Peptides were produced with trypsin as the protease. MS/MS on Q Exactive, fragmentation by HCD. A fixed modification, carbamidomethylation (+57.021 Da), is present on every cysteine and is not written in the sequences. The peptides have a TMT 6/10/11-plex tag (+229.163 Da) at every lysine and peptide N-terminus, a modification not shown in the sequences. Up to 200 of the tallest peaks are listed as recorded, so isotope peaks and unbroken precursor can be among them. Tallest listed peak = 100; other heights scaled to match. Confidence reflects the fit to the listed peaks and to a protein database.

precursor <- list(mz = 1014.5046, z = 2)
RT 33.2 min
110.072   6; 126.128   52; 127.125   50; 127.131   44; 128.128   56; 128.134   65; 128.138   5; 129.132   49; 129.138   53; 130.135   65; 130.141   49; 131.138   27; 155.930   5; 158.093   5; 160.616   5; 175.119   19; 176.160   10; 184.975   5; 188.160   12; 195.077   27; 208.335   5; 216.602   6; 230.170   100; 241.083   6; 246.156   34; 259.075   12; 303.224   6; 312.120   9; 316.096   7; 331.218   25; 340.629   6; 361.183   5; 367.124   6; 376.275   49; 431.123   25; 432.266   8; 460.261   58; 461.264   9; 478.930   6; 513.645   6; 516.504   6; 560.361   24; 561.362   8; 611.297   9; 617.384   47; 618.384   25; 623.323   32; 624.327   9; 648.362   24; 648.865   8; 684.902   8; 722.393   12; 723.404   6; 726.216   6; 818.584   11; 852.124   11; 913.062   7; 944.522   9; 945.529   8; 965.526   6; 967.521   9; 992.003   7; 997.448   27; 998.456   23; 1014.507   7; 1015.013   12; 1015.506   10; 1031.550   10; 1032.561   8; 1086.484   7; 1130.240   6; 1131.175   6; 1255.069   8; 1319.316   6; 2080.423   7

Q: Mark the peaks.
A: 126.13 is reporter, 127.13 is reporter, 127.13 is reporter, 128.13 is reporter, 128.13 is reporter, 128.14 is reporter, 129.13 is reporter, 129.14 is reporter, 130.14 is reporter, 130.14 is reporter, 131.14 is reporter, 230.17 is cleaved tag, 303.22 is a1, 331.22 is b1, 376.28 is y1, 432.27 is a2, 460.26 is b2, 461.26 is b2 iso1, 560.36 is y3, 561.36 is y3 iso1, 617.38 is y4, 618.38 is y4 iso1, 623.32 is b3, 624.33 is b3 iso1, 722.39 is b4, 944.52 is y7, 945.53 is y7 iso1, 997.45 is b6, 998.46 is b6 iso1, 1014.51 is parent^2, 1015.01 is parent^2 iso1, 1015.51 is parent^2 iso2, 1031.55 is y8, 1032.56 is y8 iso1

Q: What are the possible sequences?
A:
* TEYVCDSPTEGPSK (almost certain, 99%)

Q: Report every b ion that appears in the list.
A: b1, b2, b3, b4 and b6.

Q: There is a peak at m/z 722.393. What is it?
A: At m/z 722.393: b4, corresponding to the first 4 residues (TEYV), charge 1+.